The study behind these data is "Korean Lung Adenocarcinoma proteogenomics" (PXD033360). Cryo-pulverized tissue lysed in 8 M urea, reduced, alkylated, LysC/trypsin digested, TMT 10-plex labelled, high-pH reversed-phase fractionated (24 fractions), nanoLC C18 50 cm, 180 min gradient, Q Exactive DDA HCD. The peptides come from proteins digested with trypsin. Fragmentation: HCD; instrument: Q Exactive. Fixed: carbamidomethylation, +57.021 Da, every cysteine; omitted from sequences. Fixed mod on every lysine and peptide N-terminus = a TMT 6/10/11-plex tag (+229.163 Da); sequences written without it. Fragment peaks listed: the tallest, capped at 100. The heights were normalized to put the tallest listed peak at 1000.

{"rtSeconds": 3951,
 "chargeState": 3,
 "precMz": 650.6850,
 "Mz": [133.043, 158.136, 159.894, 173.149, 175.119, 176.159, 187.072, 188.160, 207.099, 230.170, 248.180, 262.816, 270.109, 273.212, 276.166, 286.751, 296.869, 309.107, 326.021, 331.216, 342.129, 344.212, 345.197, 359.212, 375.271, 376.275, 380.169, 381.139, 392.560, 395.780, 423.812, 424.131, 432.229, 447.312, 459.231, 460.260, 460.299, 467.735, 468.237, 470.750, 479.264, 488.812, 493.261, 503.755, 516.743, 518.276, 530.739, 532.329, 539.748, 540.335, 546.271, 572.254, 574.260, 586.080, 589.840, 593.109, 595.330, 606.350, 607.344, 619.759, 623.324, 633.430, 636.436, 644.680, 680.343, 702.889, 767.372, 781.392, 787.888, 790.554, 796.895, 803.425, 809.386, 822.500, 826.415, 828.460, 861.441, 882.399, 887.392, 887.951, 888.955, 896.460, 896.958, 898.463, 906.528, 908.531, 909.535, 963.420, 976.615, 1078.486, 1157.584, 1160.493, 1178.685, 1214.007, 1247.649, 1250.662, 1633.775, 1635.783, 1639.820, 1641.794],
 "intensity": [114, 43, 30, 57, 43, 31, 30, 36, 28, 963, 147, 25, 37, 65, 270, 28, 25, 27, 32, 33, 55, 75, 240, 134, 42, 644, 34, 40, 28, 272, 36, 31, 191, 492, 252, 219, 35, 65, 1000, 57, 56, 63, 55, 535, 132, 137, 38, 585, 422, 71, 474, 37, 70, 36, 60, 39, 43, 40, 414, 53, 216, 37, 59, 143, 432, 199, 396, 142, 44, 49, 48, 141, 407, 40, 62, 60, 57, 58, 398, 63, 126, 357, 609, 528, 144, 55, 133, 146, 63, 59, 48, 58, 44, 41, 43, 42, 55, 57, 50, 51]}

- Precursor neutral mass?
  First m/z − 1.00728, then × 3: 1949.033 Da.

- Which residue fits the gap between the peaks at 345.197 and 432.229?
  The peaks are 87.032 apart, matching serine (S) with residue mass 87.032.

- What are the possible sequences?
  DSNPEDSGEGKK (confidence 99%)

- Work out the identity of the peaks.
  - 230.170: intact tag
- 342.129: internal PED
- 345.197: b1+
- 376.275: y1+
- 395.780: y3++
- 432.229: b2+
- 460.299: y4++
- 488.812: y5++
- 518.276: a3+
- 532.329: y6++
- 546.271: b3+
- 589.840: y7++
- 644.680: parent-H2O+++
- 702.889: y9++
- 787.888: b11++
- 790.554: y3+
- 803.425: y11++
- 887.392: b6+
- 976.615: y5+
- 1160.493: b9+
- 1178.685: y7+

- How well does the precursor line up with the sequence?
  Compared with the calculated m/z (650.6843), the error amounts to +1.1 ppm.

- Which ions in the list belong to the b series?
  b1, b2, b3, b6, b9 and b11.

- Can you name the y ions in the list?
  y1, y3, y4, y5, y6, y7, y9 and y11.